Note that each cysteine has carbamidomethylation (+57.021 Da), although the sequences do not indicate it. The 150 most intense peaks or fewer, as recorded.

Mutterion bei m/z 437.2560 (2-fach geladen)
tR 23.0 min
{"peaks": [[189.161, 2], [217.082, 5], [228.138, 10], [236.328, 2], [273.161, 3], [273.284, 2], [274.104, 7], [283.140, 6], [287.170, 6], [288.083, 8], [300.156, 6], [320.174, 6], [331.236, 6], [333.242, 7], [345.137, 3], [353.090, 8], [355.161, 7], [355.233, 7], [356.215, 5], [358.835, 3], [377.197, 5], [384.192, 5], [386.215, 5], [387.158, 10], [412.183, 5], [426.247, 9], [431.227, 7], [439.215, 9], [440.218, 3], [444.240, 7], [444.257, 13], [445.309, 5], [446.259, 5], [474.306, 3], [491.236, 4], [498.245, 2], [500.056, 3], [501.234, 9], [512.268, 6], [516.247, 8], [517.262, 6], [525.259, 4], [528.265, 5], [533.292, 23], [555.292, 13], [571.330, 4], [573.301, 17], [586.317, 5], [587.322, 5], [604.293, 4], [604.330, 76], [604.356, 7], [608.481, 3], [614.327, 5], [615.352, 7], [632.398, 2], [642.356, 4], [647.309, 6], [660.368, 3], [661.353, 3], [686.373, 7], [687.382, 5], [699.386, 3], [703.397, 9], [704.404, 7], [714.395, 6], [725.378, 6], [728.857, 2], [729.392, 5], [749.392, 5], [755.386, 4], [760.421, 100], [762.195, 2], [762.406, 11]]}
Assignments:
760.421  y_8
604.330  y_6
533.292  y_5
703.397  y_7
686.373  y_7-NH3
704.404  y_7 iso1
274.104  int. ASD
300.156  int. DAL
331.236  y_3
586.317  y_6-H2O
446.259  y_4
687.382  y_7-NH3 iso1
525.259  b_6-H2O
345.137  int. ASDA
Ranked matches: {"IGVASDALK": "firm"}
Error: +0.8 ppm
Intensity explained: 43%
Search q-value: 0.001
From protein: MerR-family transcriptional regulator (CCNA_02822, A0A0H3CAT0)
Precursor neutral mass: 872.497 Da

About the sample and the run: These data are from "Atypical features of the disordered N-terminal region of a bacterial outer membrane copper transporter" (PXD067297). Species sampled: Caulobacter vibrioides NA1000. Sample conditions: strain: NA1000; medium: PYE. Proteins were cut into peptides with trypsin. MS used: timsTOF Pro.